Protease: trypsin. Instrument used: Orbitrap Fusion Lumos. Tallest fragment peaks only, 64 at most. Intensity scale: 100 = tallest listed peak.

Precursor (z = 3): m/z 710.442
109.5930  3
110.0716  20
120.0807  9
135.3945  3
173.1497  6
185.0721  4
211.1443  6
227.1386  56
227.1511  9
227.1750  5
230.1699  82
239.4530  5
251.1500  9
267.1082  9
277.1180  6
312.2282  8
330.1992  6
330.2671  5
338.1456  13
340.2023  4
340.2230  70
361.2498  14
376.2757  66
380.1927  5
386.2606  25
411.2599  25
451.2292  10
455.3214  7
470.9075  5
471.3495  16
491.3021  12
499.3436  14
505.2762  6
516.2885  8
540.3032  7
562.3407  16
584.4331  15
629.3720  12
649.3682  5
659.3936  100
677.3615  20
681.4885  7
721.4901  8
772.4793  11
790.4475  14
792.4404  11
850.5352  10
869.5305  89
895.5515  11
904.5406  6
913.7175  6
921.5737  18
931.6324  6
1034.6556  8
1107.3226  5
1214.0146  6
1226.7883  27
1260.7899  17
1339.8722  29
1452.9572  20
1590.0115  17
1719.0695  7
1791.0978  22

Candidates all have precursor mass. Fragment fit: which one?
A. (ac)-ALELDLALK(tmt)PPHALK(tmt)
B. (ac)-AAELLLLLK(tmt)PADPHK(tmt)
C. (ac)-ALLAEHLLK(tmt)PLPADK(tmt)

C: (ac)-ALLAEHLLK(tmt)PLPADK(tmt). The counts of b and y ions that match are 2 for A, 3 for B and 20 for C.

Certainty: confident, 99%
Annotation:
* 659.3936 = y4
* 869.5305 = y6
* 230.1699 = tag ion
* 340.2230 = b3
* 376.2757 = y1
* 227.1386 = b2
* 1339.8722 = y8
* 1226.7883 = y7
* 411.2599 = b4
* 1452.9572 = y9
* 677.3615 = b6
* 110.0716 = Imm-H
* 1590.0115 = y10
* 1260.7899 = b9
* 471.3495 = LK(tmt) internal
* 562.3407 = y3
* 584.4331 = LLK(tmt) internal
* 790.4475 = b7
* 338.1456 = AEH internal
* 491.3021 = y2
* 772.4793 = y5
* 895.5515 = y12(2+)
* 451.2292 = LAEH internal
* 251.1500 = HL internal
* 267.1082 = EH internal
* 312.2282 = a3
* 721.4901 = HLLK(tmt) internal
* 540.3032 = b5
* 681.4885 = LLK(tmt)P internal
* 1719.0695 = y11
* 455.3214 = K(tmt)P internal
* 330.1992 = y4(2+)
* 211.1443 = PL internal
* 380.1927 = EHL internal
* 649.3682 = a6
* 227.1750 = LL internal